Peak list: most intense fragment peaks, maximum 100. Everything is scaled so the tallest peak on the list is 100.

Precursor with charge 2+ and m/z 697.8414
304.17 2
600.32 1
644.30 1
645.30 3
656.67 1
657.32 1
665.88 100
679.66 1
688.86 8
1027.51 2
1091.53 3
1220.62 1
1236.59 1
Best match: (tmt)-EQLM(ox)SQEER
P(correct): 0.90
Modifications: a TMT 6/10/11-plex tag on the N-terminus and oxidation on M4
Theoretical neutral mass: 1393.6710 Da
Cleavages seen: 3 of 8
Protein match: Guanine nucleotide-binding protein-like 1 (Gnl1, Q6MG06)
Taxon: Rattus norvegicus
Neutral mass: 1393.668 Da
Annotated peaks: 304.17 -> y2 | 600.32 -> b3 | 1091.53 -> b7 | 1220.62 -> b8 | 688.86 -> precursor-H2O++

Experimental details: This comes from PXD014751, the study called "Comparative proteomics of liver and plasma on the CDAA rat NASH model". Taxon: Rattus norvegicus. Sample conditions: strain: Han Wistar (RjHan:WI); time: 12 weeks on diet; diet: CDAA and CSAA animals mixed in one TMT plex. For digestion, trypsin was used. Fragmentation: CID; instrument: Orbitrap Fusion Lumos. The fragment scans are low resolution (about ±0.5 m/z).